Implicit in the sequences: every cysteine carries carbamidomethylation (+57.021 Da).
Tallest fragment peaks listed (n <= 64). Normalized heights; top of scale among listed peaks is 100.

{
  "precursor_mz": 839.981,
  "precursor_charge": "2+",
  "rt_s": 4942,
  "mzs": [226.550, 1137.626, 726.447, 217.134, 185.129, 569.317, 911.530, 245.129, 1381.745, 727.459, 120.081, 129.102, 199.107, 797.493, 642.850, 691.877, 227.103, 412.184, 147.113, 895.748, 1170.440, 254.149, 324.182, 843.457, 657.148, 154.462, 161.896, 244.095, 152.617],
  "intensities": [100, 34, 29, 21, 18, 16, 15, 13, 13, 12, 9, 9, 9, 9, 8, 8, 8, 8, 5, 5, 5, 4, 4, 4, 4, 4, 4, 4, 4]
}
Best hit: LALPFPENAPGNVLVK, 0.99
Chemical formula: C79H127N19O21
Calculated monoisotopic mass: 1677.9454 Da
Backbone bonds with an ion: 8 of 15
From protein: Probable quinone oxidoreductase (FOMPIDRAFT_120340, S8DXX7)
Neutral mass: 1677.947 Da
Residues the ladder does not order: L1-A2, P6-E7, P10-V15
Matched peaks: 1137.626: y11, 726.447: y7, 217.134: internal PF-CO, 185.129: b2, 569.317: y11++, 911.530: y9, 245.129: internal PF, 1381.745: y13, 120.081: imm. F, 129.102: y1-H2O, 199.107: internal PE-CO, 797.493: y8, 642.850: y12++, 227.103: internal PE, 412.184: internal PENA, 147.113: y1

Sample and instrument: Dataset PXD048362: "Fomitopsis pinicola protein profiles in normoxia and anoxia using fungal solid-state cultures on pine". The biological source of the sample is Fomitopsis pinicola. Proteolysis: trypsin. The instrument was Orbitrap Exploris 480.